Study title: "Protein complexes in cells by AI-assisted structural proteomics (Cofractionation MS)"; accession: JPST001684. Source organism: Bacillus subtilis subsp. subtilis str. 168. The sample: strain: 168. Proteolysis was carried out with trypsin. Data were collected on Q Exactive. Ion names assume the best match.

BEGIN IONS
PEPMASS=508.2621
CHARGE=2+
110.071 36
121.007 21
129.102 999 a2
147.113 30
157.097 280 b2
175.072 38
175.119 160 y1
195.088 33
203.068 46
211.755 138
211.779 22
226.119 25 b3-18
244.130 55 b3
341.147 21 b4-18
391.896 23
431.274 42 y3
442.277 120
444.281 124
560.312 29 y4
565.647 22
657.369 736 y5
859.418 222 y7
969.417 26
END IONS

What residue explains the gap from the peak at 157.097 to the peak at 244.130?
The interval measures 87.033 and matches serine (S), residue mass 87.032.

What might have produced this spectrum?
GVSDPEQKR, high

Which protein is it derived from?
GMP synthase [glutamine-hydrolyzing] (guaA, P29727), residues 291 to 299.

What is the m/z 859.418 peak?
That peak, m/z 859.418, is y7: the last 7 residues (SDPEQKR), charge 1+.

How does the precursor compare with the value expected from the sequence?
Compared with the calculated m/z (508.2620), the error amounts to +0.2 ppm.

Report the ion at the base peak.
Peak m/z 129.102 -> a2: the first 2 residues (GV), charge 1+, minus CO.